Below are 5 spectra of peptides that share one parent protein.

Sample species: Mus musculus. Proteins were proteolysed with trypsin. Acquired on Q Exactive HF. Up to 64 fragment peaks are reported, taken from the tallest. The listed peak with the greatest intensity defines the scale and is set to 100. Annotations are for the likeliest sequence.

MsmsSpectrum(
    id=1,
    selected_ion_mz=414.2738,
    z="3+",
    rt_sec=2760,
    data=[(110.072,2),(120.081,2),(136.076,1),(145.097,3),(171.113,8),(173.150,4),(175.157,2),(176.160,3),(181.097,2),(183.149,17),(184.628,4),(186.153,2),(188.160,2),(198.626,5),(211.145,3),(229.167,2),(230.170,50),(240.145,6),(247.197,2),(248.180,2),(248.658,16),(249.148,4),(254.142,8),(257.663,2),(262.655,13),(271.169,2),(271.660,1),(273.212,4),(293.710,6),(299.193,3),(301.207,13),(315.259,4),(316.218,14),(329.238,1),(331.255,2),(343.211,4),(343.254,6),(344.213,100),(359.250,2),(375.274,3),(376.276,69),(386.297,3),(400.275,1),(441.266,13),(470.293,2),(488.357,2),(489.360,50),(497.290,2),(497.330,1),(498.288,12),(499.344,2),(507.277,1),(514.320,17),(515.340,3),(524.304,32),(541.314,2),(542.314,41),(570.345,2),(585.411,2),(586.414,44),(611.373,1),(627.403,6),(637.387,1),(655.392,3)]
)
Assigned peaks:
| m/z | ion |
|---|---|
| 376.276 | y1 |
| 489.360 | y2 |
| 586.414 | y3 |
| 293.710 | y3^2+ |
| 344.213 | b1 |
| 441.266 | b2 |
| 542.314 | b3 |
| 655.392 | b4 |
| 359.250 | y1-NH3 |
| 524.304 | b3-H2O |
| 637.387 | b4-H2O |
| 316.218 | a1 |
| 514.320 | a3 |
| 627.403 | a4 |
| 183.149 | int(IP-CO) |
| 211.145 | int(IP) |
| 230.170 | cleaved tag |
Top hit: [TMT6plex]-NPTIPLK[TMT6plex] (confidence 0.99)

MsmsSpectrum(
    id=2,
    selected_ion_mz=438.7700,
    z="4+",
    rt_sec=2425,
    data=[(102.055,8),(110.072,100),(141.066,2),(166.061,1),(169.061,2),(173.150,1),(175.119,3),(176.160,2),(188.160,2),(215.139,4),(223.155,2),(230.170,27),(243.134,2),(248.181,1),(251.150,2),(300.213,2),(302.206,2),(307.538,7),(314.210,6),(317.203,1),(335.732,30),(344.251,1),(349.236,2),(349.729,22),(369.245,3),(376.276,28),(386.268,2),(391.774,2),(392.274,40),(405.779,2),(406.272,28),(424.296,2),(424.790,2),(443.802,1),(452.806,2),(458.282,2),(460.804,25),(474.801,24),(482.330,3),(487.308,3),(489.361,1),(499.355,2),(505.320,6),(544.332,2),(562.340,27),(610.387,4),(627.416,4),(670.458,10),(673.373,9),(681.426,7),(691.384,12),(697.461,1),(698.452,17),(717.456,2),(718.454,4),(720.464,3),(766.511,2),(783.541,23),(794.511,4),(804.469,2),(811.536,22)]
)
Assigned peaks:
| m/z | ion |
|---|---|
| 376.276 | y1 |
| 505.320 | y2 |
| 562.340 | y3 |
| 691.384 | y4 |
| 804.469 | y5 |
| 386.268 | b1 |
| 499.355 | b2 |
| 627.416 | b3 |
| 314.210 | b3^2+ |
| 698.452 | b4 |
| 349.729 | b4^2+ |
| 811.536 | b5 |
| 406.272 | b5^2+ |
| 474.801 | b6^2+ |
| 487.308 | y2-H2O |
| 544.332 | y3-H2O |
| 673.373 | y4-H2O |
| 482.330 | b2-NH3 |
| 610.387 | b3-NH3 |
| 681.426 | b4-NH3 |
| 794.511 | b5-NH3 |
| 670.458 | a4 |
| 783.541 | a5 |
| 215.139 | int(LE-CO) |
| 223.155 | int(IH-CO) |
| 243.134 | int(LE) |
| 251.150 | int(IH) |
| 102.055 | Imm-E |
| 110.072 | Imm-H |
| 230.170 | cleaved tag |
Top hit: [TMT6plex]-RLQAIHLEGEK[TMT6plex] (confidence 0.99)

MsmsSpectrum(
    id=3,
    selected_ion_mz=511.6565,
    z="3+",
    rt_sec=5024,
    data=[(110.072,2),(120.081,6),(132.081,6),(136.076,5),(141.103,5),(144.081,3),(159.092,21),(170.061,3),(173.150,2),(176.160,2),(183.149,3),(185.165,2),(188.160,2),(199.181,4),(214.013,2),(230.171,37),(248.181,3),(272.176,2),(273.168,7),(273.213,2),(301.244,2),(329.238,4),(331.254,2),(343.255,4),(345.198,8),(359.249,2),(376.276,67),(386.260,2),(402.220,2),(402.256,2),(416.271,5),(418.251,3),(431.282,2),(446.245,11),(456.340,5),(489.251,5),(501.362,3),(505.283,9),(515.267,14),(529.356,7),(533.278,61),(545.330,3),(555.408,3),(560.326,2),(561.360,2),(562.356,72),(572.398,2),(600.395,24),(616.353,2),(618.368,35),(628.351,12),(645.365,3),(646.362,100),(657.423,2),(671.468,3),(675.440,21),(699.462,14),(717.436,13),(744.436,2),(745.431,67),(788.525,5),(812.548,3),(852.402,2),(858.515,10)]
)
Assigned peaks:
| m/z | ion |
|---|---|
| 376.276 | y1 |
| 562.356 | y2 |
| 675.440 | y3 |
| 788.525 | y4 |
| 345.198 | b1 |
| 446.245 | b2 |
| 533.278 | b3 |
| 646.362 | b4 |
| 745.431 | b5 |
| 858.515 | b6 |
| 359.249 | y1-NH3 |
| 545.330 | y2-NH3 |
| 273.168 | y2-NH3^2+ |
| 515.267 | b3-H2O |
| 628.351 | b4-H2O |
| 418.251 | a2 |
| 505.283 | a3 |
| 618.368 | a4 |
| 717.436 | a5 |
| 159.092 | Imm-W |
| 230.171 | cleaved tag |
Top hit: [TMT6plex]-DTSLVILWK[TMT6plex] (confidence 0.99)

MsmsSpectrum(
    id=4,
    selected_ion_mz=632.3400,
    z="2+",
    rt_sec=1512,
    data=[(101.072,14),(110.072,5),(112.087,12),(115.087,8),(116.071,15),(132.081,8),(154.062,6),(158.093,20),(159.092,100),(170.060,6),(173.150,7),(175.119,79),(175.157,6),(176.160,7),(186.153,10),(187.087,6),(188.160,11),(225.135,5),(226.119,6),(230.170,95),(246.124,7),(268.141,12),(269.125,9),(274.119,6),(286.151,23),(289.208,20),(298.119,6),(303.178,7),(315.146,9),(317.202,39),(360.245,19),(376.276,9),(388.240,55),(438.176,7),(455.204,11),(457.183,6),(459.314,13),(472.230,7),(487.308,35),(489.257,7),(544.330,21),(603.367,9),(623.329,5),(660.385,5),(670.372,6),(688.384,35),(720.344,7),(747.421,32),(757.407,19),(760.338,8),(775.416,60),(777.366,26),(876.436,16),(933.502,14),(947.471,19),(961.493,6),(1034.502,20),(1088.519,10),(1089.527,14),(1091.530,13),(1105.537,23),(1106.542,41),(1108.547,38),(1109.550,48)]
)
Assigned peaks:
| m/z | ion |
|---|---|
| 175.119 | y1 |
| 303.178 | y2 |
| 489.257 | y3 |
| 720.344 | y6 |
| 777.366 | y7 |
| 876.436 | y8 |
| 947.471 | y9 |
| 317.202 | b1 |
| 388.240 | b2 |
| 487.308 | b3 |
| 544.330 | b4 |
| 688.384 | b6 |
| 775.416 | b7 |
| 961.493 | b8 |
| 158.093 | y1-NH3 |
| 286.151 | y2-NH3 |
| 472.230 | y3-NH3 |
| 760.338 | y7-NH3 |
| 670.372 | b6-H2O |
| 757.407 | b7-H2O |
| 289.208 | a1 |
| 360.245 | a2 |
| 459.314 | a3 |
| 660.385 | a6 |
| 747.421 | a7 |
| 933.502 | a8 |
| 623.329 | p-H2O^2+ |
| 246.124 | int(SW-CO) |
| 274.119 | int(SW) |
| 315.146 | int(WQ) |
| 101.072 | Imm-Q |
| 112.087 | Imm-R-NH3 |
| 159.092 | Imm-W |
| 230.170 | cleaved tag |
Top hit: [TMT6plex]-SAVGSGSWQR (confidence 0.99)

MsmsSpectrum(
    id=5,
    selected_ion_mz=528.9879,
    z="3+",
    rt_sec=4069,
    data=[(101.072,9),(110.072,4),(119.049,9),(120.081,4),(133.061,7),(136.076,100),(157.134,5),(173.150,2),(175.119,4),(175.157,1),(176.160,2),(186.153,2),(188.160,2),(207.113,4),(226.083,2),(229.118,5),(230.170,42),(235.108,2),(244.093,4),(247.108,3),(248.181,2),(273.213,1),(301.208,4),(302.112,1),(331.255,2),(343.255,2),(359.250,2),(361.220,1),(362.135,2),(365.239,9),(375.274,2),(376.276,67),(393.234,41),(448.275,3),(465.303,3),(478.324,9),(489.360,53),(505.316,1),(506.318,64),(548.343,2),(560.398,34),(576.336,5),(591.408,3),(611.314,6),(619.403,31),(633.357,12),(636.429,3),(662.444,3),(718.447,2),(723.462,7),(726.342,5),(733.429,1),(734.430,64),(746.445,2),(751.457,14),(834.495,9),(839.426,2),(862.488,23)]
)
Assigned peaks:
| m/z | ion |
|---|---|
| 376.276 | y1 |
| 489.360 | y2 |
| 560.398 | y3 |
| 723.462 | y4 |
| 393.234 | b1 |
| 506.318 | b2 |
| 619.403 | b3 |
| 734.430 | b4 |
| 862.488 | b5 |
| 359.250 | y1-NH3 |
| 834.495 | y5-NH3 |
| 365.239 | a1 |
| 478.324 | a2 |
| 591.408 | a3 |
| 207.113 | int(YA-CO) |
| 229.118 | int(LD) |
| 235.108 | int(YA) |
| 244.093 | int(DQ) |
| 101.072 | Imm-Q |
| 136.076 | Imm-Y |
| 230.170 | cleaved tag |
Top hit: [TMT6plex]-YLLDQYALK[TMT6plex] (confidence 0.99)

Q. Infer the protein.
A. Myomesin 2 (Myom2, Q14BI5).

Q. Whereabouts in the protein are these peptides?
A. YLLDQYALK (27-35), RLQAIHLEGEK (485-495), SAVGSGSWQR (549-558), DTSLVILWK (826-834), NPTIPLK (1013-1019).

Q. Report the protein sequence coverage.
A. Together they cover 46 out of 1463 residues (3%).